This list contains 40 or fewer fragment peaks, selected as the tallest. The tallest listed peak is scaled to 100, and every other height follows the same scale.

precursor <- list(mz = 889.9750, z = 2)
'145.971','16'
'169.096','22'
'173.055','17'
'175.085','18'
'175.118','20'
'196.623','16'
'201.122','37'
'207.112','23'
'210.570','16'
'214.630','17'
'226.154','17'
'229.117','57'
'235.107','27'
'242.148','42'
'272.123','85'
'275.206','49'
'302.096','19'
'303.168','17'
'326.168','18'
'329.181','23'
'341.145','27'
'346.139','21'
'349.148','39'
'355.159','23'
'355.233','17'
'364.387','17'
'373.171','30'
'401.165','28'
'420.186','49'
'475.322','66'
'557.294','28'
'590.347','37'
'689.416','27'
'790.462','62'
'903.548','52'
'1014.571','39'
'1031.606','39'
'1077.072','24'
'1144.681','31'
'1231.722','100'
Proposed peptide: GDVEFSLQLTVDSLKK
Estimated confidence: 99%
Close rivals: nothing close
PTMs: none
Molecular formula: C79H131N19O27
Calculated monoisotopic mass: 1777.9462 Da
Precursor mass error: -6.0 ppm
Bond coverage: 12 of 15
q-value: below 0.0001
From protein: Hypothetical lipoprotein (Fjoh_0566, A5FMG3)
Observed mass: 1777.935 Da
Annotation:
'145.971','16' ?
'169.096','22' ?
'173.055','17' b_2
'175.085','18' ?
'175.118','20' ?
'196.623','16' ?
'201.122','37' internal SL
'207.112','23' internal FS-28
'210.570','16' ?
'214.630','17' ?
'226.154','17' ?
'229.117','57' internal VE
'235.107','27' internal FS
'242.148','42' internal LQ
'272.123','85' b_3
'275.206','49' y_2
'302.096','19' ?
'303.168','17' ?
'326.168','18' ?
'329.181','23' internal SLQ
'341.145','27' ?
'346.139','21' ?
'349.148','39' ?
'355.159','23' ?
'355.233','17' internal LQL
'364.387','17' ?
'373.171','30' a_4
'401.165','28' b_4
'420.186','49' ?
'475.322','66' y_4
'557.294','28' ?
'590.347','37' y_5
'689.416','27' y_6
'790.462','62' y_7
'903.548','52' y_8
'1014.571','39' y_9-17
'1031.606','39' y_9
'1077.072','24' ?
'1144.681','31' y_10
'1231.722','100' y_11

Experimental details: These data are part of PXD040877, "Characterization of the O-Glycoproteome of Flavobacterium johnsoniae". Sample origin: Flavobacterium johnsoniae UW101. Experimental condition: strain: UW101; material: soluble fraction; extract: SDS-PAGE gel bands, trypsin digest. The sample was digested using trypsin. Mass spectrometer: Orbitrap Fusion Lumos.